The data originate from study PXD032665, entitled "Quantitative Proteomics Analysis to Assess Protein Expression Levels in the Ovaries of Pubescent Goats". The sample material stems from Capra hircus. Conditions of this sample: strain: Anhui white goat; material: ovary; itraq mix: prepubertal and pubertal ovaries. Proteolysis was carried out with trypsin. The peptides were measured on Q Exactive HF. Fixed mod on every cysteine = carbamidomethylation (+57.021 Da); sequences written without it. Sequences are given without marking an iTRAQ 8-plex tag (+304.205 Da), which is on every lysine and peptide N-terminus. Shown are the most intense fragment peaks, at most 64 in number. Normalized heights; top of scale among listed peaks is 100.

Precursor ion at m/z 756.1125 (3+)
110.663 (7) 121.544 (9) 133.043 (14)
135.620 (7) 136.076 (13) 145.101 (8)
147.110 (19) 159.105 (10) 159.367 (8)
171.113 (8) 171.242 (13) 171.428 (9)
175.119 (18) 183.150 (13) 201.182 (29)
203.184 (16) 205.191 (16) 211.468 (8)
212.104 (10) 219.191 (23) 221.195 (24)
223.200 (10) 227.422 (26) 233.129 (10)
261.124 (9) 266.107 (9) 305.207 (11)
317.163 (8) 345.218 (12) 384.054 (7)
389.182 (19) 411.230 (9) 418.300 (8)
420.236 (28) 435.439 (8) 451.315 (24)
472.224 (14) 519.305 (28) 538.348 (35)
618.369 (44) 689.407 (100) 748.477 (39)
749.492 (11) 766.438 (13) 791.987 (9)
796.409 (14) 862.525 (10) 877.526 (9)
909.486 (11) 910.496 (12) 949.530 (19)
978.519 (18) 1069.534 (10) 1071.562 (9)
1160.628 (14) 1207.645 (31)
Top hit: DVVAPYQTLLNPLSK
Probability: 0.99
Lower-ranked matches: none
Formula: C90[13C]14H172N24[15N]2O29; Theoretical neutral mass: 2265.3194 Da; Mass error: -1.6 ppm; Explained intensity: 40%; Cleavages seen: 9 of 14; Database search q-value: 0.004
Marked peaks:
110.663 (7)(unknown) 121.544 (9)(unknown) 133.043 (14)(unknown)
135.620 (7)(unknown) 136.076 (13)(immonium Y) 145.101 (8)(unknown)
147.110 (19)(unknown) 159.105 (10)(unknown) 159.367 (8)(unknown)
171.113 (8)(unknown) 171.242 (13)(unknown) 171.428 (9)(unknown)
175.119 (18)(unknown) 183.150 (13)(unknown) 201.182 (29)(unknown)
203.184 (16)(unknown) 205.191 (16)(unknown) 211.468 (8)(unknown)
212.104 (10)(unknown) 219.191 (23)(unknown) 221.195 (24)(unknown)
223.200 (10)(unknown) 227.422 (26)(unknown) 233.129 (10)(unknown)
261.124 (9)(unknown) 266.107 (9)(unknown) 305.207 (11)(unknown)
317.163 (8)(unknown) 345.218 (12)(unknown) 384.054 (7)(unknown)
389.182 (19)(internal PYQ) 411.230 (9)(unknown) 418.300 (8)(unknown)
420.236 (28)(b1) 435.439 (8)(unknown) 451.315 (24)(y1)
472.224 (14)(unknown) 519.305 (28)(b2) 538.348 (35)(y2)
618.369 (44)(b3) 689.407 (100)(b4) 748.477 (39)(y4)
749.492 (11)(unknown) 766.438 (13)(unknown) 791.987 (9)(unknown)
796.409 (14)(unknown) 862.525 (10)(y5) 877.526 (9)(unknown)
909.486 (11)(unknown) 910.496 (12)(unknown) 949.530 (19)(b6)
978.519 (18)(unknown) 1069.534 (10)(unknown) 1071.562 (9)(unknown)
1160.628 (14)(b8-18) 1207.645 (31)(unknown)